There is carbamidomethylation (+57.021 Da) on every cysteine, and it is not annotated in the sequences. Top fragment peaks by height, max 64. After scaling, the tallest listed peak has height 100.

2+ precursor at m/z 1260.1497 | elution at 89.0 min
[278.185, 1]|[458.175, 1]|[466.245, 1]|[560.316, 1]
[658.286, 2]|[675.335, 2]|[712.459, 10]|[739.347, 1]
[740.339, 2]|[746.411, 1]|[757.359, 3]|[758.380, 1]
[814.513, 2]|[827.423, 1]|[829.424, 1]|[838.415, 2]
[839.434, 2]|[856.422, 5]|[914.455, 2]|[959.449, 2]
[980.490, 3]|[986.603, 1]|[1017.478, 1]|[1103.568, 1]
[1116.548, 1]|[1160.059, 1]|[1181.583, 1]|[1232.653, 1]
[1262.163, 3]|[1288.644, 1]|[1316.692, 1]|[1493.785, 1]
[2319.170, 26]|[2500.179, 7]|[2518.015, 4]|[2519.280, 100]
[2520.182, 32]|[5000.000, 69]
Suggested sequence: SLPACEVVGLNFSCATTPELILK, 0.90
Precursor error: +1.5 ppm
Matched intensity: 50%
Backbone bonds with an ion: 6 of 22
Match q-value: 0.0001
Observed mass: 2518.285 Da
Fragment annotation: 712.459: y6 | 1232.653: y11 | 2319.170: y21 | 658.286: b6 | 757.359: b7 | 856.422: b8 | 739.347: b7-H2O | 838.415: b8-H2O | 2519.280: p

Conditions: Sample species: Adineta vaga. Recorded for this sample: material: whole animal soluble protein extract. Protease for the digest: trypsin. Instrument of acquisition: timsTOF Pro.